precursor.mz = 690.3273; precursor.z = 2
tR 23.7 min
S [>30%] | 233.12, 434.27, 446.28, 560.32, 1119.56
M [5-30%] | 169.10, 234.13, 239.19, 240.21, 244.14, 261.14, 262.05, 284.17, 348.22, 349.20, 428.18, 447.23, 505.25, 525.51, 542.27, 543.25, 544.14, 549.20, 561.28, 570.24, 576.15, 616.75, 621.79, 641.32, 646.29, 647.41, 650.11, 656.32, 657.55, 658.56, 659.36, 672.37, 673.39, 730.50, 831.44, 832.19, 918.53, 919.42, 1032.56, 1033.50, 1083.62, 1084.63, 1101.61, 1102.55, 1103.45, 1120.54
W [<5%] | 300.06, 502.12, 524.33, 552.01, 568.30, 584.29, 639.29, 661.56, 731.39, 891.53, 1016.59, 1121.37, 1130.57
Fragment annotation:
y3 +DSK 349.20
y4 +P 446.28
y5 +N 560.32
y6 +V 659.36
y7 +A 730.50
y8 +T 831.44
y9 +S 918.53
y10 +N 1032.56
y11 +S 1119.56
b2 +M[Oxidation]I 261.14
b3 +S 348.22
b5 +NS 549.20
y4-18 428.18
y5-18 542.27
y5-17 543.25
y6-18 641.32
y11-18 1101.61
y11-17 1102.55
b2-17 244.14
a2 233.12
a4 434.27
y4 isotope 447.23
y5 isotope 561.28
y7 isotope 731.39
y9 isotope 919.42
y10 isotope 1033.50
y11-17 isotope 1103.45
y11 isotope 1120.54
Leading candidate: M[Oxidation]ISNSTAVNPDSK
Probability correct: 99%
PTMs: oxidation on M1; Calculated monoisotopic mass: 1378.6398 Da; Bond coverage: 9 of 12; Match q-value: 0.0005

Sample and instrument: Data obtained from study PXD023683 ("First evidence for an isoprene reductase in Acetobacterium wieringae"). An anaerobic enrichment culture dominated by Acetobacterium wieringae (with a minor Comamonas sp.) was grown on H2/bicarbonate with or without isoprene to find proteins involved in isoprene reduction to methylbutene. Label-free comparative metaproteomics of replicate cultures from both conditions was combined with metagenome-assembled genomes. Sample conditions: organism: enrichment culture (Acetobacterium wieringae and Comamonas sp.); material: cells; medium: H2/bicarbonate minimal medium; treatment: isoprene; time: 10 days. The sample was digested using trypsin. Spectra from Orbitrap Fusion Lumos, fragmentation method HCD. The fragment scans are low resolution (about ±0.5 m/z).